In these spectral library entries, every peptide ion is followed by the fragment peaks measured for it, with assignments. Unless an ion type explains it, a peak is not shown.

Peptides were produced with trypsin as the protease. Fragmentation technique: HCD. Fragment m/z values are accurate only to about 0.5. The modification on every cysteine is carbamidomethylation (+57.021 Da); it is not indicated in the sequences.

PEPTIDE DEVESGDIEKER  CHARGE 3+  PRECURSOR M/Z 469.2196
157.2 = 9 [y1-H2O]
175.2 = 31 [y1]
217.1 = 100 [a2]
245.2 = 78 [b2]
304.1 = 14 [y2]
337.8 = 14 [y5++]
344.2 = 13 [b3]
432.3 = 33 [y3]
433.3 = 8 [y3 13C]
522.9 = 61 [y9-H2O++]
531.9 = 33 [y9++]
561.4 = 51 [y4]
562.3 = 15 [y4 13C]
581.5 = 28 [y10++]
674.5 = 33 [y5]
675.5 = 9 [y5 13C]
789.5 = 10 [y6]
846.6 = 29 [y7]
847.5 = 11 [y7 13C]
933.6 = 67 [y8]
934.6 = 24 [y8 13C]
Chance of being right: 99%

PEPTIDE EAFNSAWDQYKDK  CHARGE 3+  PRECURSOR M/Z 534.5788
136.2 = 100 [imm. Y]
147.2 = 50 [y1]
159.2 = 50 [imm. W]
173.1 = 62 [a2]
183.2 = 39 [b2-H2O]
201.2 = 39 [b2]
262.2 = 37 [y2]
462.3 = 36 [b4]
516.3 = 66 [b9-H2O++]
525.7 = 54 [b9++]
571.1 = 40 [y9++]
627.9 = 23 [y10++]
796.5 = 50 [y6]
797.6 = 25 [y6 13C]
982.7 = 42 [y7]
Chance of being right: 99%

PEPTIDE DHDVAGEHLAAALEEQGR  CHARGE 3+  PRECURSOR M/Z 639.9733
157.1 = 17 [y1-H2O]
253.1 = 85 [b2]
360.3 = 20 [y3]
368.3 = 30 [b3]
431.4 = 92 [b8++]
488.2 = 26 [b9++]
523.2 = 20 [b10++]
558.8 = 19 [b11++]
595.3 = 24 [b6]
618.3 = 24 [y5]
724.4 = 64 [b7]
725.3 = 19 [b7 13C]
731.4 = 38 [y6]
732.6 = 20 [y6 13C]
802.6 = 69 [y7]
803.5 = 31 [y7 13C]
833.6 = 38 [y16++]
861.4 = 19 [b8]
873.6 = 92 [y8]
874.6 = 35 [y8 13C]
944.7 = 100 [y9]
945.7 = 47 [y9 13C]
1057.7 = 33 [y10]
1058.8 = 15 [y10 13C]
1187.7 = 13 [b12]
Chance of being right: 99%

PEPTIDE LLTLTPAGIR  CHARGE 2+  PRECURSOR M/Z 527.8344
175.2 = 10 [y1]
199.2 = 61 [a2]
227.3 = 32 [b2]
310.2 = 8 [b3-H2O]
328.3 = 21 [b3]
496.4 = 13 [y5-NH3]
513.5 = 64 [y5]
514.4 = 11 [y5 13C]
614.4 = 41 [y6]
727.6 = 22 [y7]
828.7 = 100 [y8]
829.6 = 29 [y8 13C]
Chance of being right: 99%

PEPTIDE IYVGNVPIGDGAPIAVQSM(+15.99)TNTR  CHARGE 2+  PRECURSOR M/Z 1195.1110
547.3 = 58 [b5]
853.7 = 77 [y7]
856.8 = 62 [b8]
913.5 = 60 [b9]
952.7 = 57 [y8]
979.3 = 47 [y19++]
1023.5 = 49 [y9]
1085.7 = 41 [b11]
1156.9 = 46 [b12]
1233.8 = 49 [y11]
1646.7 = 57 [y16]
1744.0 = 100 [y17]
1745.0 = 74 [y17 13C]
Chance of being right: 99%